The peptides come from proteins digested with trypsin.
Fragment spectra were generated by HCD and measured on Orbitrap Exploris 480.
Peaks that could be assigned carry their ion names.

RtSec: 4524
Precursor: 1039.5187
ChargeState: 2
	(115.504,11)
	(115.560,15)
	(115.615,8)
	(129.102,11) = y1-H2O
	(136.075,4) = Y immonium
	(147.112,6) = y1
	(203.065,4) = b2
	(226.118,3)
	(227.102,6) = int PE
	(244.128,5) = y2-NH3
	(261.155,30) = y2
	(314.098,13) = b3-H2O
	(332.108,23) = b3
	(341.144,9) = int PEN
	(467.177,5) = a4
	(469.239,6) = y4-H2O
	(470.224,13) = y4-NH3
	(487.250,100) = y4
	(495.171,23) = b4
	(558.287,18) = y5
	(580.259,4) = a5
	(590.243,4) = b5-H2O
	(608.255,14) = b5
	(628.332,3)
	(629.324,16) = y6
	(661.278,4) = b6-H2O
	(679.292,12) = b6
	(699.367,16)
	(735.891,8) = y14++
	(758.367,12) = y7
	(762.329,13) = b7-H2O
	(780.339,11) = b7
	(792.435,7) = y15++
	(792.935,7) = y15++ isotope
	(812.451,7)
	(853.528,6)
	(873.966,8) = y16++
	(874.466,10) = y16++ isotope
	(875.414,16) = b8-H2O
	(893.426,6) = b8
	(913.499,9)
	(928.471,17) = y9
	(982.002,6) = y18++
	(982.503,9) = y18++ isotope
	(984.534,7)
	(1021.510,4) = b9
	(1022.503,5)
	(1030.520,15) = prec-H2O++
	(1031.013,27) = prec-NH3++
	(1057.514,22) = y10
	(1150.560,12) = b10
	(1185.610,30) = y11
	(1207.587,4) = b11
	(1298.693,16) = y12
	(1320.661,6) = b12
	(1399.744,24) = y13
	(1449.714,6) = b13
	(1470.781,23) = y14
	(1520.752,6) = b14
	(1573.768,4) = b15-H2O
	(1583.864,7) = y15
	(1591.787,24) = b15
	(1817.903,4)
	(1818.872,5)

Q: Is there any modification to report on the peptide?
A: None to report.

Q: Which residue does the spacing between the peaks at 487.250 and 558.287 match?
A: The difference is 71.037, which corresponds to alanine (A), residue mass 71.037.

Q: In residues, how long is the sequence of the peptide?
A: Peptide length = 19 residues.

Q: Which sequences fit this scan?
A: DSEYLATLKEGIEAAPENK - 99%

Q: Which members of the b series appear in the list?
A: b2, b3, b4, b5, b6, b7, b8, b9, b10, b11, b12, b13, b14 and b15.

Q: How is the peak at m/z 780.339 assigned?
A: The ion b7 accounts for m/z 780.339: the first 7 residues (DSEYLAT), charge 1+.

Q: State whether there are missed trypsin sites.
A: 1; cleavage was missed after K9.